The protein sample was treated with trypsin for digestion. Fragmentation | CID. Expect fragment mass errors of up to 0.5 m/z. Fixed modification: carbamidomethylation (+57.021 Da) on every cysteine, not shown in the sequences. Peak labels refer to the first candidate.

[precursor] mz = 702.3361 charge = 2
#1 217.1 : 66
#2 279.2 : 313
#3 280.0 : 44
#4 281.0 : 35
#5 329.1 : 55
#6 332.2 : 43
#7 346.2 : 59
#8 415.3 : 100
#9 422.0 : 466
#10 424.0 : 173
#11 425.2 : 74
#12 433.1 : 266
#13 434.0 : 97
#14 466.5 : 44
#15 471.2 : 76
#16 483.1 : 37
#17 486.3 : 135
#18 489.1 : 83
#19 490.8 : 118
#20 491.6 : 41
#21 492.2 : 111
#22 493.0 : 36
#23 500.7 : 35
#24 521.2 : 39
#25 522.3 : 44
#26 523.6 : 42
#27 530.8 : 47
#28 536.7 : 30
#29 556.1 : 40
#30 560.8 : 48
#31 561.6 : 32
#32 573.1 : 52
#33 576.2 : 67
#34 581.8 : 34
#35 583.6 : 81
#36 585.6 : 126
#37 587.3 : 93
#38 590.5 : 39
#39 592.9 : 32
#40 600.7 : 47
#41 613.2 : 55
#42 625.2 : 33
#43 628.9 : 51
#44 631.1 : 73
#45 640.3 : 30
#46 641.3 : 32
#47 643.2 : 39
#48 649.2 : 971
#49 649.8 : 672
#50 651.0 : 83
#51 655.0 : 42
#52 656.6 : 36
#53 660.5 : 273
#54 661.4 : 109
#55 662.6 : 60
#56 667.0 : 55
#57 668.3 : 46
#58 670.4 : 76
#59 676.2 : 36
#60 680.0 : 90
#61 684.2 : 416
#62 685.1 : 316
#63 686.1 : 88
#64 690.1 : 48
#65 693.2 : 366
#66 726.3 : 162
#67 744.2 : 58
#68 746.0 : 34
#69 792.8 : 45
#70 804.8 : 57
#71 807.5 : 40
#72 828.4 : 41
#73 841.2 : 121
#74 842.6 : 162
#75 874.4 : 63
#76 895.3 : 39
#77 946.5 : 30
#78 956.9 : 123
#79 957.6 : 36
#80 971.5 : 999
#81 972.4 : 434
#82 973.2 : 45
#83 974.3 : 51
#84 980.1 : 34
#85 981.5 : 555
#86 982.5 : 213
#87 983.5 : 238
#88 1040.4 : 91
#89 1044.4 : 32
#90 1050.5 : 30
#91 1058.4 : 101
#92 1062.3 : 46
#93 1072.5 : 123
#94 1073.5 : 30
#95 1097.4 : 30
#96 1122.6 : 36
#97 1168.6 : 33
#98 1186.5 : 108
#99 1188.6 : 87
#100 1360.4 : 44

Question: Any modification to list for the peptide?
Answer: Negative.

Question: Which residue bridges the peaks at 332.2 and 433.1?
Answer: Subtraction gives 100.9, which matches the residue mass of threonine (T) (101.0).

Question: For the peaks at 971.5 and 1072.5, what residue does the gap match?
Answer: Gap: 101.0 | Match: threonine (T) | Residue mass: 101.0

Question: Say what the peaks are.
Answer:
m/z 346.2: y3 +QAK
m/z 660.5: y6 +SQV
m/z 874.4: y8 +DV
m/z 971.5: y9 +P
m/z 486.3: y9++
m/z 1072.5: y10 +T
m/z 217.1: b2 +TD
m/z 332.2: b3 +D
m/z 433.1: b4 +T
m/z 744.2: b7 +PDV
m/z 1058.4: b10 +SQV
m/z 1186.5: b11 +Q
m/z 329.1: y3-NH3
m/z 415.3: b4-H2O
m/z 726.3: b7-H2O
m/z 1040.4: b10-H2O
m/z 1168.6: b11-H2O
m/z 693.2: prec-H2O++
m/z 434.0: b4 M+1
m/z 661.4: y6 M+1
m/z 972.4: y9 M+1
m/z 1073.5: y10 M+1

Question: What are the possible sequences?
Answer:
1. TDDTPDVSQVQAK (0.99)

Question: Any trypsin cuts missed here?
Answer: No missed sites.